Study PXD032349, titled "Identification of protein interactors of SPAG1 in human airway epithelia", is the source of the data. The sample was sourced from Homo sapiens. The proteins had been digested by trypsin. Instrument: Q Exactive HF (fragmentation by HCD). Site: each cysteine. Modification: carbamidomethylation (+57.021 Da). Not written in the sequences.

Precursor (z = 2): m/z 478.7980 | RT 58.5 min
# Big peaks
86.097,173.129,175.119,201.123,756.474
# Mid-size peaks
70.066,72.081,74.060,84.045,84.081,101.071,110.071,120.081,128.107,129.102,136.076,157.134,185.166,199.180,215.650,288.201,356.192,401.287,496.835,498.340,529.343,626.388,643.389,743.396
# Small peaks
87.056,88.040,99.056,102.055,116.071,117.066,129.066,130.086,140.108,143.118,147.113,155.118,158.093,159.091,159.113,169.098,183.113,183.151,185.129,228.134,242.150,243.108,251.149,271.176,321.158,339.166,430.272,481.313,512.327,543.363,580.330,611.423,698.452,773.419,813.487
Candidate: TVLNQILR (prob. 99%)
PTMs: none
Calculated mass: 955.5815 Da
Intensity explained: 61%
Bonds covered: 6 of 7
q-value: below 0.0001
Protein match: E3 ubiquitin-protein ligase HUWE1 (HUWE1, Q7Z6Z7)
Location: 3964-3971
Measured neutral mass: 955.581 Da
Interpreted peaks: 72.081 Imm-V | 74.060 a1 | 84.045 Imm-Q-NH3 | 86.097 Imm-L/I | 87.056 Imm-N | 101.071 Imm-Q | 158.093 y1-NH3 | 173.129 a2 | 175.119 y1 | 183.113 b2-H2O | 201.123 b2 | 228.134 int. LN | 242.150 int. QI | 243.108 int. NQ | 271.176 y2-NH3 | 288.201 y2 | 356.192 int. LNQ | 401.287 y3 | 529.343 y4 | 643.389 y5 | 756.474 y6